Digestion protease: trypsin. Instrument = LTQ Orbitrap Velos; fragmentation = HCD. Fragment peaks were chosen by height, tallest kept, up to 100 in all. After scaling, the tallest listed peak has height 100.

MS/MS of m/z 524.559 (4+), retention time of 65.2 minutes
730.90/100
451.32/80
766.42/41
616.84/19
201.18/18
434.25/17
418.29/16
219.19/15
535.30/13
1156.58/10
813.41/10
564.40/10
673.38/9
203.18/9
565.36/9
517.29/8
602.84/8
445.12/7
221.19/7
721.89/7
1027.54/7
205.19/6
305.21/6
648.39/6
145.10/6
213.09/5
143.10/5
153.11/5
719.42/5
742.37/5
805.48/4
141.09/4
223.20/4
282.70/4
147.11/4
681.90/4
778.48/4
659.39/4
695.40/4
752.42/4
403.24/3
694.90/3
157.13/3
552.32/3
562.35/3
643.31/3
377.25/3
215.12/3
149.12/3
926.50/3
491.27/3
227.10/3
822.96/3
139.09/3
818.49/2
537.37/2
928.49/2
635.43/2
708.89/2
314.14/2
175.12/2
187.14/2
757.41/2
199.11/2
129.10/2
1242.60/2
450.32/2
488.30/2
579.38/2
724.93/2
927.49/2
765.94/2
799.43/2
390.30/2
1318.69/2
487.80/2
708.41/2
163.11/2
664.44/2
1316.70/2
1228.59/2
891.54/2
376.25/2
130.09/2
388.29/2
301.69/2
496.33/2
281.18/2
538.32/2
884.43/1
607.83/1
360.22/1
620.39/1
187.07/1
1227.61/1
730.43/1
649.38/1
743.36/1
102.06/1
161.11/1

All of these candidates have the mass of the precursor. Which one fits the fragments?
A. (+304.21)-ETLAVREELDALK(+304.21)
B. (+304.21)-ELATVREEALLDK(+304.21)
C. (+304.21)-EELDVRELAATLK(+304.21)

A; (+304.21)-ETLAVREELDALK(+304.21). How many b and y ions does each candidate match? 16 for A, 9 for B and 6 for C.

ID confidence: near certain
Fragment assignments:
- 102.06: imm E
- 187.07: int(DA)
- 282.70: y2++
- 305.21: tag ion
- 434.25: b1
- 451.32: y1
- 487.80: b6++
- 488.30: b6++ M+1
- 517.29: b2-H2O
- 535.30: b2
- 552.32: b7++
- 564.40: y2
- 607.83: b8-H2O++
- 616.84: b8++
- 620.39: a3
- 635.43: y3
- 648.39: b3
- 649.38: b3 M+1
- 673.38: b9++
- 719.42: b4
- 721.89: b10-H2O++
- 730.90: b10++
- 757.41: b11-H2O++
- 766.42: b11++
- 818.49: b5
- 822.96: b12++